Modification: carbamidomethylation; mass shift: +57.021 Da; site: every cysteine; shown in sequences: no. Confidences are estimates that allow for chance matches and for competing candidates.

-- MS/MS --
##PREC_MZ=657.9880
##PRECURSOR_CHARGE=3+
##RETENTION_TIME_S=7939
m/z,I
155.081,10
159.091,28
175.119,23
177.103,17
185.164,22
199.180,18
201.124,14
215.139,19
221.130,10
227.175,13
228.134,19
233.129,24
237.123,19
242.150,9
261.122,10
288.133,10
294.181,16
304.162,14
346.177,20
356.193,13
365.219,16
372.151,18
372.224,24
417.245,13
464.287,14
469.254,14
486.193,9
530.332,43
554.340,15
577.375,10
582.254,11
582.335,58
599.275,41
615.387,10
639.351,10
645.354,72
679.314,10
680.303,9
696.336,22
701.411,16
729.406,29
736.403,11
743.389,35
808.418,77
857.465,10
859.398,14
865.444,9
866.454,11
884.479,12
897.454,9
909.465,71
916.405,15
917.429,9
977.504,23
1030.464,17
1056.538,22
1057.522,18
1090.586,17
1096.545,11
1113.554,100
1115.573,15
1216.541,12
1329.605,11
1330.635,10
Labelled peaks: 175.119 = y1 | 304.162 = y2 | 417.245 = y3 | 530.332 = y4 | 645.354 = y5 | 808.418 = y6 | 909.465 = y7 | 1056.538 = y8 | 1113.554 = y9 | 228.134 = b2 | 356.193 = b3 | 599.275 = b5 | 696.336 = b6 | 859.398 = b7 | 916.405 = b8 | 1096.545 = y9-NH3 | 582.254 = b5-NH3 | 679.314 = b6-NH3 | 199.180 = LL-CO internal | 227.175 = LL internal | 233.129 = PY-CO internal | 261.122 = PY internal | 372.151 = NQE internal | 486.193 = NQEN internal
Candidate: INQENPYGFTYDLLER
Confidence: high
PTMs: none; Monoisotopic mass: 1970.9374 Da; Error: +2.4 ppm; Share of listed intensity explained: 51%; Bond coverage: 13 of 15; From protein: GGDEF domain-containing protein (aq_387, O66708); Taxon: Aquifex aeolicus; Neutral mass: 1970.942 Da

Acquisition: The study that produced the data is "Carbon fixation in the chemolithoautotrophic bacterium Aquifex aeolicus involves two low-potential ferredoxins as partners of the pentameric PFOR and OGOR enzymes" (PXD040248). Organism: Aquifex aeolicus. The sample: strain: VF5; material: cells; medium: SME mineral medium with H2/CO2 and thiosulfate; time: late exponential phase; extract: soluble fraction. The digest was prepared with trypsin. For these measurements the instrument was Q Exactive and fragmentation was done by HCD.